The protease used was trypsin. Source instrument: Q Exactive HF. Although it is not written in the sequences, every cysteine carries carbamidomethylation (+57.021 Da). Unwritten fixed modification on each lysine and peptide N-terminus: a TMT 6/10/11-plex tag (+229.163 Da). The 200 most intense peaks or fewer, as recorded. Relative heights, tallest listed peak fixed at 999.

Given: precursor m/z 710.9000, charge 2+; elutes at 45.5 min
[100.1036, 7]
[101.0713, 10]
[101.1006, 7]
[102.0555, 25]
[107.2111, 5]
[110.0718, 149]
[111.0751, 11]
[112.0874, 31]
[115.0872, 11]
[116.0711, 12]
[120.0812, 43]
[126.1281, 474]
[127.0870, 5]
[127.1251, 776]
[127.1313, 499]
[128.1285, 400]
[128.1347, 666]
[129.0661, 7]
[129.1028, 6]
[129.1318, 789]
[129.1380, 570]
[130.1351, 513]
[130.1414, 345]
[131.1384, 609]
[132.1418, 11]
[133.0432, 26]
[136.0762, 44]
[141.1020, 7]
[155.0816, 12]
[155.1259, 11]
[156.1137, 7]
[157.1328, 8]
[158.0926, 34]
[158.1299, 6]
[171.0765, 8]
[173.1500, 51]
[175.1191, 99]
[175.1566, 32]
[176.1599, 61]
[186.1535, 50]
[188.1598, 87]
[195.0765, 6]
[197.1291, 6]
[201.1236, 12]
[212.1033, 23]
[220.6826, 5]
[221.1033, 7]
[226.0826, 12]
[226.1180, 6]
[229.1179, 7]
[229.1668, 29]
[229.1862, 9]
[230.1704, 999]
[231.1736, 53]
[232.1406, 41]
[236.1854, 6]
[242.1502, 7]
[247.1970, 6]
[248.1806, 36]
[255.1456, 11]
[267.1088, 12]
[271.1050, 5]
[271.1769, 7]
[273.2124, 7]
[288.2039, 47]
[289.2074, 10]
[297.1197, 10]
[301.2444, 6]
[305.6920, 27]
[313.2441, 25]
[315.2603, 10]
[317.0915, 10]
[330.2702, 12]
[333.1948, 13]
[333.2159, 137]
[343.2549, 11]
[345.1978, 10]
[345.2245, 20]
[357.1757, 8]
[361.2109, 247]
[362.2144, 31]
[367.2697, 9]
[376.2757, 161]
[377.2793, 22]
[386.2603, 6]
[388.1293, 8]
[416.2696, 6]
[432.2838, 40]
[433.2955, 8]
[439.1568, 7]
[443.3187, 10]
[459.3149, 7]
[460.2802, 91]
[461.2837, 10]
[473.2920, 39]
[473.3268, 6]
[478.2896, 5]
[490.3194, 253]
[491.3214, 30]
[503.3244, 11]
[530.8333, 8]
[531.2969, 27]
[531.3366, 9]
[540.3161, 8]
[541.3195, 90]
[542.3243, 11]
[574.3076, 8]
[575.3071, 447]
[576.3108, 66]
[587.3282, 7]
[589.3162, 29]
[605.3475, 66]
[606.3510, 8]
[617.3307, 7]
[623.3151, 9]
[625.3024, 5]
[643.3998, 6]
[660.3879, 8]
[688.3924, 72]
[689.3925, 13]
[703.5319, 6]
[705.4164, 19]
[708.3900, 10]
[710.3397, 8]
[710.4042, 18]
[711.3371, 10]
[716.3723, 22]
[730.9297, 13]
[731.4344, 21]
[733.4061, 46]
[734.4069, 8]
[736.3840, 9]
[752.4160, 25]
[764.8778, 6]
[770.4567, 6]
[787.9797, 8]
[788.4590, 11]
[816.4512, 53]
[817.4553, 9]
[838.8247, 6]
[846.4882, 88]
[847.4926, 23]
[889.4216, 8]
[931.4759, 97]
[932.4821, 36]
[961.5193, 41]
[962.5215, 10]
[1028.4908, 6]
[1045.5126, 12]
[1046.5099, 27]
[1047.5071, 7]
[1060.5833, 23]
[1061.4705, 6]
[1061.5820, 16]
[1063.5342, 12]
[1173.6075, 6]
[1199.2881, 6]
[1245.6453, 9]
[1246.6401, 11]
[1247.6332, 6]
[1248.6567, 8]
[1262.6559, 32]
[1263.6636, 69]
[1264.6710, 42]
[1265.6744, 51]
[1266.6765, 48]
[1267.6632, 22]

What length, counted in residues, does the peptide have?
A total of 8 residues.

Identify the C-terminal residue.
Residue: lysine (K).

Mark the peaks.
y1 (376.2757) | y2 (490.3194) | y3 (605.3475) | y4 (733.4061) | y5 (846.4882) | y6 (961.5193) | y7 (1060.5833) | b1 (361.2109) | b2 (460.2802) | b3 (575.3071) | b4 (688.3924) | b5 (816.4512) | b6 (931.4759) | b7 (1045.5126) | y2-NH3 (473.2920) | y4-NH3 (716.3723) | b7-NH3 (1028.4908) | a1 (333.2159) | a2 (432.2838) | a5 (788.4590) | int. DL-CO (201.1236) | int. DL (229.1179) | int. LQ (242.1502) | int. DLQ (357.1757) | immonium Q (101.0713) | intact tag (230.1704) | tag reporter (126.1281) | tag reporter (127.1251) | tag reporter (127.1313) | tag reporter (128.1285) | tag reporter (128.1347) | tag reporter (129.1318) | tag reporter (129.1380) | tag reporter (130.1351) | tag reporter (130.1414) | tag reporter (131.1384) | tag reporter M+1 (132.1418) | intact tag M+1 (231.1736) | b1 M+1 (362.2144) | y1 M+1 (377.2793) | b2 M+1 (461.2837) | y2 M+1 (491.3214) | b3 M+1 (576.3108) | y3 M+1 (606.3510) | b4 M+1 (689.3925) | y4 M+1 (734.4069) | b5 M+1 (817.4553) | y5 M+1 (847.4926) | b6 M+1 (932.4821) | y6 M+1 (962.5215) | y7 M+1 (1061.5820)

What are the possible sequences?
{"MVDLQN(+0.98)NK": 0.99}

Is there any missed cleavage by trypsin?
No, none.

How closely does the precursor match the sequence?
Computed m/z 710.8971, giving +4.0 ppm error.